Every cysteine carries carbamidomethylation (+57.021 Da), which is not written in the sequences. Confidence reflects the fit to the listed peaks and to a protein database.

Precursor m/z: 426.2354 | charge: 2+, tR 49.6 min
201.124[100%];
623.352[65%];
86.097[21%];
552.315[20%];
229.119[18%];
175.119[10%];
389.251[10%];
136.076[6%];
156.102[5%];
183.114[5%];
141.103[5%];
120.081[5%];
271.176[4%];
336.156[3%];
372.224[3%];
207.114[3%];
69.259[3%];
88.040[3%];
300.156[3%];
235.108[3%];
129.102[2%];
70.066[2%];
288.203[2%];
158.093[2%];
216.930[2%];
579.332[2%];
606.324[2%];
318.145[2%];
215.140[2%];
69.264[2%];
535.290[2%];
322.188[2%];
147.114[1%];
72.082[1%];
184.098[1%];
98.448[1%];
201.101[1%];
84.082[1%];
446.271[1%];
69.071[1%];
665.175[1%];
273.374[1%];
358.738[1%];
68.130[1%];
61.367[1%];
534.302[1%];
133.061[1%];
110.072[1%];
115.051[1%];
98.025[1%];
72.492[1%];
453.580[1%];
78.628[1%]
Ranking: {"DIAYTLR": 0.99}
Molecular formula: C38H62N10O12
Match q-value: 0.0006
Residues whose order the peaks leave open: D1-I2
Fragment assignments: 86.10 -> imm. L/I | 88.04 -> a1 | 136.08 -> imm. Y | 158.09 -> y1-NH3 | 175.12 -> y1 | 201.12 -> a2 | 207.11 -> int(AY-CO) | 215.14 -> int(TL) | 229.12 -> b2 | 235.11 -> int(AY) | 271.18 -> y2-NH3 | 288.20 -> y2 | 300.16 -> b3 | 318.15 -> int(AYT-H2O) | 336.16 -> int(AYT) | 372.22 -> y3-NH3 | 389.25 -> y3 | 534.30 -> y4-H2O | 535.29 -> y4-NH3 | 552.32 -> y4 | 606.32 -> y5-NH3 | 623.35 -> y5

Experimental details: organism=Segatella baroniae B14. The sample: strain: B14; material: cells; medium: M2-B. Protease: trypsin. How were the spectra acquired? On Q Exactive HF, using HCD.